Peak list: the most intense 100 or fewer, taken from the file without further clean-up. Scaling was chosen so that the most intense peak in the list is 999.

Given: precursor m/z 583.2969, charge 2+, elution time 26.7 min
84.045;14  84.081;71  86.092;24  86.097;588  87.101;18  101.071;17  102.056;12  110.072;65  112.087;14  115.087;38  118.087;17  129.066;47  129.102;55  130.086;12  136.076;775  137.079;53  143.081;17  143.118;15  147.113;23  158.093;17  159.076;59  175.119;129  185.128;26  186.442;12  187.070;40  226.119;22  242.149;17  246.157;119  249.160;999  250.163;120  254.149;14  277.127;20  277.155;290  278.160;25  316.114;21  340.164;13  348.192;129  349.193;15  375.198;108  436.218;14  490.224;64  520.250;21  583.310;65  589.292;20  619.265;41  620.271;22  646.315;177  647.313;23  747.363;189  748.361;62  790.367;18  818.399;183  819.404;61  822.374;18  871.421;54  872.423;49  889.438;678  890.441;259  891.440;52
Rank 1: YIAATGVDEAR (99%)
Modifications: none | Monoisotopic mass: 1164.5775 Da | Explained intensity: 89% | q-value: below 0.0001 | Protein's organism: Paracoccus denitrificans | Order taken from the database: Y1-I2
Fragment assignments:
84.05: imm E-H2O
86.10: imm L/I
87.10: imm L/I isotope
102.06: imm E
112.09: imm R-NH3
115.09: internal AA-CO
136.08: imm Y
137.08: imm Y isotope
143.08: internal AA
158.09: y1-NH3
159.08: internal TG
175.12: y1
185.13: internal IA
246.16: y2
249.16: a2
250.16: a2 isotope
277.16: b2
278.16: b2 isotope
316.11: internal DEA
348.19: b3
349.19: b3 isotope
375.20: y3
436.22: y9-H2O++
490.22: y4
589.29: y5
646.32: y6
647.31: y6 isotope
747.36: y7
748.36: y7 isotope
818.40: y8
819.40: y8 isotope
871.42: y9-H2O
872.42: y9-H2O isotope
889.44: y9
890.44: y9 isotope
891.44: y9 2nd isotope

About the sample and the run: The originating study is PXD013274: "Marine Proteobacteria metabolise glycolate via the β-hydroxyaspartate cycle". The sample was obtained from Paracoccus denitrificans PD1222. Recorded for this sample: strain: PD1222; material: cells; time: mid-exponential phase; extract: SDS lysate, tryptic peptides (SP3). The digestion used trypsin. What were the spectra measured on? Q Exactive.